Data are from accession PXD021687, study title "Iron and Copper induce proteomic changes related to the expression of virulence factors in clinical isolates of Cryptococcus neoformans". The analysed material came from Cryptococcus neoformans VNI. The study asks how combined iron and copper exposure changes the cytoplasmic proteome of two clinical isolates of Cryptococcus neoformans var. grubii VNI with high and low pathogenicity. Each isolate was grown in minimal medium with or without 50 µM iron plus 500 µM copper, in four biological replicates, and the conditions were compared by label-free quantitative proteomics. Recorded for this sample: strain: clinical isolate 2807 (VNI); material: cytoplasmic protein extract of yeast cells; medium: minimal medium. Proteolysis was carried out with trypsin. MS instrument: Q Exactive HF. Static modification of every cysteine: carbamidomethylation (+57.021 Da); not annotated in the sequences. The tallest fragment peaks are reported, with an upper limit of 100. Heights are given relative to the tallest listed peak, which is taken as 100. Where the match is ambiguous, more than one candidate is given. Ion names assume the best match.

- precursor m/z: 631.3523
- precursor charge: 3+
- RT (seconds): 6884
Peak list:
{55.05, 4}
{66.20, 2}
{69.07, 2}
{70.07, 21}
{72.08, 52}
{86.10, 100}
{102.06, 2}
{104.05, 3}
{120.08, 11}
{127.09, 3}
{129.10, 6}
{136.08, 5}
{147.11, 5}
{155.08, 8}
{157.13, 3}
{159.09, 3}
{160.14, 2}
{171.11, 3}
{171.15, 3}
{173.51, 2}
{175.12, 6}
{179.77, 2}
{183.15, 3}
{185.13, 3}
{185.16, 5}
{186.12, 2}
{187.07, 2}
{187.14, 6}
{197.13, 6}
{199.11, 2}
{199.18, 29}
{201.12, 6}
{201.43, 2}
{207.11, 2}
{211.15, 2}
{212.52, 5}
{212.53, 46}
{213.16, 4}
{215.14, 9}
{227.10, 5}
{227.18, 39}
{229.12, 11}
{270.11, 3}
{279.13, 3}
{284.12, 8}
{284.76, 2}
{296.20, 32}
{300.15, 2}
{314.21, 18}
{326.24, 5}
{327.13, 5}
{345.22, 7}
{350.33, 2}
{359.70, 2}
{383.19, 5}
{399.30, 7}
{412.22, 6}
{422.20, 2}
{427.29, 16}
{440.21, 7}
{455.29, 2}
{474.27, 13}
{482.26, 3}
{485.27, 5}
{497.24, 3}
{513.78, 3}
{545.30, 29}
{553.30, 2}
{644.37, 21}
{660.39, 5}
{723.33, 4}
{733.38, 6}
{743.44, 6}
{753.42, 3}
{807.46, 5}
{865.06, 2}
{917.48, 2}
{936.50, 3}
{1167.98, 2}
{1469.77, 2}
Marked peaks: 175.12 (y1); 345.22 (y3); 474.27 (y4); 545.30 (y5); 644.37 (y6); 743.44 (y7); 485.27 (y9^2); 513.78 (y10^2); 733.38 (y15^2); 215.14 (b2); 314.21 (b3); 427.29 (b4); 753.42 (b8); 197.13 (b2-H2O); 296.20 (b3-H2O); 187.14 (a2); 399.30 (a4); 127.09 (int(PG-CO)); 155.08 (int(PG)); 171.11 (int(GI)); 183.15 (int(LP-CO)); 185.16 (int(VL-CO)); 199.11 (int(PE-CO)); 201.12 (int(TV)); 211.15 (int(LP)); 213.16 (int(VL)); 227.10 (int(PE)); 229.12 (int(EV)); 270.11 (int(PGD)); 284.12 (int(GPE)); 300.15 (int(VAE)); 327.13 (int(PGDG)); 383.19 (int(LPGD)); 440.21 (int(PGDGI)); 497.24 (int(PGDGIG)); 70.07 (Imm-P); 72.08 (Imm-V); 86.10 (Imm-L/I); 102.06 (Imm-E)
Suggested sequence: ITVLPGDGIGPEVVAEAVR 99%
PTMs: none
Molecular formula: C84H142N22O27
Intensity explained: 66%
Cleavages seen: 12 of 18
Protein: 3-isopropylmalate dehydrogenase (CNAG_00450, J9VE48)
Measured neutral mass: 1891.035 Da
Order not shown by the fragments: I1-T2, P5-G8, P11-E12, A17-V18